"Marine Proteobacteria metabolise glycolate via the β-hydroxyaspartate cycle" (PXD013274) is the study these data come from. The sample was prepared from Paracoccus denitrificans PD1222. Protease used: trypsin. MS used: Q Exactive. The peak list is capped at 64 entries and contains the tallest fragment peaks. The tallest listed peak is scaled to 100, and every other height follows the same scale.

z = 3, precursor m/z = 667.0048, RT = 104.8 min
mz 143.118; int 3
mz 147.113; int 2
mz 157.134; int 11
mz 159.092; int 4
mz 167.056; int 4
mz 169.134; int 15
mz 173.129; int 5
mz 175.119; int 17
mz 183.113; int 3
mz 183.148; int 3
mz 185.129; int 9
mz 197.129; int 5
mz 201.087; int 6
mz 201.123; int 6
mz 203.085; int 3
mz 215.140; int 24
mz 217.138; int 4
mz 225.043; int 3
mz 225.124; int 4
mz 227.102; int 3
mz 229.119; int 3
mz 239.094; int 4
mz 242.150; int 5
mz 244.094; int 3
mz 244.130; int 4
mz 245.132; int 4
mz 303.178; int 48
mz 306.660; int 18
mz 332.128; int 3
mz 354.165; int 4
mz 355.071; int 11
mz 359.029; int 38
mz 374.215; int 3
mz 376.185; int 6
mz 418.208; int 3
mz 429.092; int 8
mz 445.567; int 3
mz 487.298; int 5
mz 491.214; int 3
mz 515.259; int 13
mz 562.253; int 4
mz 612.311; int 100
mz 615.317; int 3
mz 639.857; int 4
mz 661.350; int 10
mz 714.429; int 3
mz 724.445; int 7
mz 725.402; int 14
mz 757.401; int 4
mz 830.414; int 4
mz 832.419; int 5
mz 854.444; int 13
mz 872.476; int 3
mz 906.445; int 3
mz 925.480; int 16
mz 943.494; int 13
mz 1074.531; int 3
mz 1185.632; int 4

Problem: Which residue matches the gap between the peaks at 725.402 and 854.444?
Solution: The gap equals 129.042 and corresponds to glutamate (E), which has a residue mass of 129.043.

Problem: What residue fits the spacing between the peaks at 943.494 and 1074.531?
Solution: The difference is 131.037, which corresponds to methionine (M), residue mass 131.040.

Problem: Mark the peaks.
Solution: 175.119 = y1; 303.178 = y2; 418.208 = y3; 515.259 = y4; 612.311 = y5; 306.660 = y5(2+); 725.402 = y6; 854.444 = y7; 925.480 = y8; 245.132 = b2; 943.494 = b9; 1074.531 = b10; 217.138 = a2; 201.087 = int. EA; 201.123 = int. VE-CO; 203.085 = int. AM; 229.119 = int. VE; 242.150 = int. LQ; 244.094 = int. DQ; 332.128 = int. MAE

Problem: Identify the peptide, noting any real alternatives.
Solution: LMLQSVEAAMAELPPDQR
Assignment confidence: 99%
Other candidates: none